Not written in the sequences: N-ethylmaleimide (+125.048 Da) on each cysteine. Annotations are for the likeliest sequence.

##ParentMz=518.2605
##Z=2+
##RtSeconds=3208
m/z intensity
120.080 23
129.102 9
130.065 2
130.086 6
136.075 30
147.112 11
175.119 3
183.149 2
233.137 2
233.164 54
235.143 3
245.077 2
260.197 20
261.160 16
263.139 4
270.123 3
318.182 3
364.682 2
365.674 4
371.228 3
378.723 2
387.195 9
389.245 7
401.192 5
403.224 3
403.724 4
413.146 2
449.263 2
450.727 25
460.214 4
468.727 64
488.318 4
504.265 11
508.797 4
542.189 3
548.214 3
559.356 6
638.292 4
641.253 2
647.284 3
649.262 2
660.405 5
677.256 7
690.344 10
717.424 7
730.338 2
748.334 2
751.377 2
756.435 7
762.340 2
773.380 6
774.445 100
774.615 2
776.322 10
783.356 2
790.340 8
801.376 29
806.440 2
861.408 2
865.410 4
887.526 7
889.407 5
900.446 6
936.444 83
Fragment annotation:
147.11  y1 +K
260.20  y2 +L
504.27  y4 +DE
690.34  y5 +W
773.38  y6 +T[-18.0106]
387.20  y6++
936.44  y7 +Y
468.73  y7++
263.14  b2 +VY
647.28  b5 +T[-18.0106]WD
776.32  b6 +E
889.41  b7 +L
129.10  y1-H2O
130.09  y1-NH3
371.23  y3-H2O
460.21  y7-NH3++
235.14  a2
318.18  a3
861.41  a7
245.08  int DE
270.12  int T[-18.0106]W
548.21  int YT[-18.0106]WD
136.08  Imm-Y
ID: VYT[-18.0106]WDELK (high, 90%)
Molecular formula: C50H70N10O14
Theoretical neutral mass: 1034.5073 Da
Error: -0.8 ppm
Cleavages seen: 7 of 7
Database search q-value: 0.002
Precursor neutral mass: 1034.506 Da
Order not fixed by the main ion series: none

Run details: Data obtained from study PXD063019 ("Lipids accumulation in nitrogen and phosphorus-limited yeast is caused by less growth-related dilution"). Organisms in this study: Yarrowia lipolytica and Rhodotorula toruloides. Experimental condition: strain: IFO0880; material: cells; method: label-free data-dependent acquisition, Orbitrap Fusion Lumos. Proteolysis: trypsin. The fragments were produced by HCD.